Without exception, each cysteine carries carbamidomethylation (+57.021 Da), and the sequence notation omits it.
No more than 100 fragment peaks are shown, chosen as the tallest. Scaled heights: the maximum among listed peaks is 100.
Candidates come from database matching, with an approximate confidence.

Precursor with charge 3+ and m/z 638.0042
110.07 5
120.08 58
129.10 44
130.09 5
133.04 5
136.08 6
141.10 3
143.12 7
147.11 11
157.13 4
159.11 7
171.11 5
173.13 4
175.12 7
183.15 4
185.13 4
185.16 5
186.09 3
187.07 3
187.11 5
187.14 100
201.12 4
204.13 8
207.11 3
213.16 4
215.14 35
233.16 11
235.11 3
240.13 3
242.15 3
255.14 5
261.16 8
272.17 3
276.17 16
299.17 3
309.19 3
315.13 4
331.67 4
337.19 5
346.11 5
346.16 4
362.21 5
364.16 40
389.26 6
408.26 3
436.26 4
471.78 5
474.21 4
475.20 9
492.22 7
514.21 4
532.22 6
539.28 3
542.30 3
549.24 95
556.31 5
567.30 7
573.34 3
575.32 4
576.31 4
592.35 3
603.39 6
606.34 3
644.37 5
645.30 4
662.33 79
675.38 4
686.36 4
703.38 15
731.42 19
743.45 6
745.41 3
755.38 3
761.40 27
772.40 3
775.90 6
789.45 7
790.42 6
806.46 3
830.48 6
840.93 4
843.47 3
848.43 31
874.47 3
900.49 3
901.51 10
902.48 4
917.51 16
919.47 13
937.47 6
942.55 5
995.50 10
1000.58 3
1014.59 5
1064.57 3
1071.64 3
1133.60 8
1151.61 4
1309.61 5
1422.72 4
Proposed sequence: TLFKIGEQFSVLGQCGK
Assignment confidence: high
Modified residues: only the fixed ones
Formula: C86H138N22O25S
Calculated monoisotopic mass: 1910.9924 Da
Precursor mass error: -0.9 ppm
Intensity explained: 75%
Cleavages seen: 14 of 16
Order taken from the database: T1-L2, G6-E7
Explained peaks: imm F 120.08 | y1-H2O 129.10 | y1-NH3 130.09 | imm C(cam) 133.04 | internal IG-CO 143.12 | y1 147.11 | internal IG 171.11 | internal VL-CO 185.16 | internal GQ 186.09 | internal GE 187.07 | y2-NH3 187.11 | a2 187.14 | y2 204.13 | internal FS-CO 207.11 | internal VL 213.16 | b2 215.14 | internal LF-CO 233.16 | internal FS 235.11 | internal LF 261.16 | internal FK 276.17 | internal LGQ 299.17 | internal GEQ 315.13 | y6^2 331.67 | y3-H2O 346.16 | b3 362.21 | y3 364.16 | internal LFK 389.26 | y4-H2O 474.21 | y4-NH3 475.20 | y4 492.22 | y5-NH3 532.22 | y5 549.24 | b10-H2O^2 567.30 | b10^2 576.31 | b5 603.39 | y6-NH3 645.30 | y6 662.33 | y7 761.40 | y14^2 775.90 | b7 789.45 | y15-NH3^2 840.93 | y8 848.43 | b8-NH3 900.49 | b8 917.51 | y9 995.50 | b9 1064.57 | b10-H2O 1133.60 | b10 1151.61 | y12 1309.61 | y13 1422.72

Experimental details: Precursor fragmentation: HCD. No biological sample was used; the peptides were synthesised.